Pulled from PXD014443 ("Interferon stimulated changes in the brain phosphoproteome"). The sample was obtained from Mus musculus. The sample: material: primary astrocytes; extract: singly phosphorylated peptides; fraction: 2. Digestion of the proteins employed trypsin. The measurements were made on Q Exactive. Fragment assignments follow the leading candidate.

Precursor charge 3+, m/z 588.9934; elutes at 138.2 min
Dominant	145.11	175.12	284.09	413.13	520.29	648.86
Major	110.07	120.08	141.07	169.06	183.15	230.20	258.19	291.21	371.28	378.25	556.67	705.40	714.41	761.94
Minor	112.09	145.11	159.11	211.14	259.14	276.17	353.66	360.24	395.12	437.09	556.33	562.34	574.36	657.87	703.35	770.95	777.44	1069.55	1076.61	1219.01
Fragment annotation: 175.12 -> y1 +R, 276.17 -> y2 +T, 520.29 -> y4 +PF, 258.19 -> b1 +[iTRAQ4plex]-L, 371.28 -> b2 +L, 259.14 -> y2-NH3, 703.35 -> y6-H3PO4, 648.86 -> y11-H3PO4^2, 705.40 -> y12-H3PO4^2, 574.36 -> b9-H3PO4^2, 230.20 -> a1, 556.33 -> prec-H3PO4^3, 183.15 -> internal LP-CO, 211.14 -> internal LP, 112.09 -> immonium R-NH3, 120.08 -> immonium F, 145.11 -> intact tag
Putative peptide: [iTRAQ4plex]-LLPLNIRNS[Phospho]PFTR - secure, 99%
Modifications: an iTRAQ 4-plex tag on the N-terminus and phosphorylation on S9
Formula: C74[13C]3H130N22[15N]O22P
Theoretical neutral mass: 1763.9569 Da
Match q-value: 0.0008
From protein: E3 ubiquitin-protein ligase RBBP6 (Rbbp6, P97868)
Residues: 866-878
Species: Mus musculus
Order not fixed by the main ion series: P3-S9, P10-F11